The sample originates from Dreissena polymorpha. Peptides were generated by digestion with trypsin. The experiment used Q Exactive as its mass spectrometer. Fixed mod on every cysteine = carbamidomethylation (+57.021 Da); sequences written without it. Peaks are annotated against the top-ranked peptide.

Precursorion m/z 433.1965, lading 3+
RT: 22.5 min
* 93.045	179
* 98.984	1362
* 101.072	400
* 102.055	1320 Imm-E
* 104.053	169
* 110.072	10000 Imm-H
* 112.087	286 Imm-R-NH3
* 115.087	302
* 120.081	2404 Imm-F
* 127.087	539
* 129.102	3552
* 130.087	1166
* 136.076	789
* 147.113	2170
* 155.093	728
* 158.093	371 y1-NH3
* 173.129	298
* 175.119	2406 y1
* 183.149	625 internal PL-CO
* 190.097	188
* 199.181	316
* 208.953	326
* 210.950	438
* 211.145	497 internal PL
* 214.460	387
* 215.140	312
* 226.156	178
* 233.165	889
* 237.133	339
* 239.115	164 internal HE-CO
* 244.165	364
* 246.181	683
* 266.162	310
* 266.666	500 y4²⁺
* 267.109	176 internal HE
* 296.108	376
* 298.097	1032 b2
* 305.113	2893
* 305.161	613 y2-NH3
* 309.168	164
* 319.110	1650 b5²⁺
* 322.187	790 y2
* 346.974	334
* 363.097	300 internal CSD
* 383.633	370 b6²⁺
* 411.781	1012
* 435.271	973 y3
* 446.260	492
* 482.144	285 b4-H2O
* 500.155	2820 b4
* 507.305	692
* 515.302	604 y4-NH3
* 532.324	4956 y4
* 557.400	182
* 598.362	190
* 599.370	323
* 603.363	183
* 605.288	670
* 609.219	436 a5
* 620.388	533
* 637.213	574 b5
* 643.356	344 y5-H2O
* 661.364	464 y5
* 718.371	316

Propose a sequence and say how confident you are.
HCSDHEPLFR
Confidence in the match: 0.99
Other candidates: none

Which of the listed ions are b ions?
b2, b4, b5 and b6.

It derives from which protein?
Xaa-Pro dipeptidase (DPMN_175637, A0A9D4IG83), residues 58 to 67.

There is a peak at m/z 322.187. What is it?
m/z 322.187 is y2: the last 2 residues (FR), charge 1+.